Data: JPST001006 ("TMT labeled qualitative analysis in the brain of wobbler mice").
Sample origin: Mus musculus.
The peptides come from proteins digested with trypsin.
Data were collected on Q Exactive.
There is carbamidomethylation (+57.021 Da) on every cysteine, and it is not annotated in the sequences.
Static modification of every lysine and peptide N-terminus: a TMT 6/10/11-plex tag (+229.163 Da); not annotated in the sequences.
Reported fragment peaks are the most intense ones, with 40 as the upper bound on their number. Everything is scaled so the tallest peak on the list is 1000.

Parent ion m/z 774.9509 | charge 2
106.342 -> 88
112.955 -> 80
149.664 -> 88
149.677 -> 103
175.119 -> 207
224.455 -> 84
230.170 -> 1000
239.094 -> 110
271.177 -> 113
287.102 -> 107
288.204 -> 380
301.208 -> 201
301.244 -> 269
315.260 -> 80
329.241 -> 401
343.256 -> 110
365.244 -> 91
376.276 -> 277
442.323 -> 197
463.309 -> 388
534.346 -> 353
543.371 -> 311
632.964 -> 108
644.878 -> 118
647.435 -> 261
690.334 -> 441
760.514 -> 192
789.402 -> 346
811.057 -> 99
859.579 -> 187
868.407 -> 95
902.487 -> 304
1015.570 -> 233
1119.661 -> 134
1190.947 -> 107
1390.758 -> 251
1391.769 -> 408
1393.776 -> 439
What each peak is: y1 +K at 376.28; y2 +S at 463.31; y3 +A at 534.35; y4 +L at 647.44; y5 +L at 760.51; y6 +V at 859.58; y8 +ME at 1119.66; b1 +A at 301.21; b4 +EME at 690.33; b5 +V at 789.40; b6 +L at 902.49; b7 +L at 1015.57; cleaved tag at 230.17
Top hit: AEMEVLLASK
Assignment confidence: high
Calculated mass: 1547.8999 Da
Backbone bonds with an ion: 8 of 9
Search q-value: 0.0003
Species: Mus musculus
Order taken from the database: M3-E4